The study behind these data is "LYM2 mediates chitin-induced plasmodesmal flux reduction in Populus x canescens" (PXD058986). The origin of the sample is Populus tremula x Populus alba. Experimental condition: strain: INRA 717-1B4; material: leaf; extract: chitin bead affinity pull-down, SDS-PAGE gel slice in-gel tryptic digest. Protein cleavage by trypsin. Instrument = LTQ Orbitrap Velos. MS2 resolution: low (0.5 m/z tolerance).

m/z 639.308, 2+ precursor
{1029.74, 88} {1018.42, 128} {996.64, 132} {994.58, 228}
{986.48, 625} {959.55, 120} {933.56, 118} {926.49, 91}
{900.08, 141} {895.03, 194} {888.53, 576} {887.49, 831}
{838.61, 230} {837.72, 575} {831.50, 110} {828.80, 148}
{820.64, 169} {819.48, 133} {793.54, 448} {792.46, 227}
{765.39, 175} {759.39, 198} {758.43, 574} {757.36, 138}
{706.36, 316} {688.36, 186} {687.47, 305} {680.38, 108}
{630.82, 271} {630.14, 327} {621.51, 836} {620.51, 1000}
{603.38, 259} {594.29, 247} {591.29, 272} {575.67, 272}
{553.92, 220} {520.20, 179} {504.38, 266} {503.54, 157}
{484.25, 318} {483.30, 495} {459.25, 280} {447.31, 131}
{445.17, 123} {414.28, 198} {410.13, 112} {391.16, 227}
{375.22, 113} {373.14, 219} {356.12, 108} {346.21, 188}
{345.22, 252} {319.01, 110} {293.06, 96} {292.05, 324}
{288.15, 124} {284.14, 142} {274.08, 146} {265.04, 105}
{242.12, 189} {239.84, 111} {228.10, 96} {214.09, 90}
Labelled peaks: 288.15 [y(2)], 345.22 [y(3)], 459.25 [y(4)], 687.47 [y(6)], 758.43 [y(7)], 887.49 [y(8)], 986.48 [y(9)], 292.05 [b(2)], 391.16 [b(3)], 520.20 [b(4)], 591.29 [b(5)], 706.36 [b(6)], 819.48 [b(7)], 274.08 [b(2)-H2O], 373.14 [b(3)-H2O], 630.14 [precursor-H2O²⁺], 759.39 [y(7) isotope], 888.53 [y(8) isotope]
Possible identities:
#1 (cam)-M(ox)SVEADINGLR (outside chance, 35%)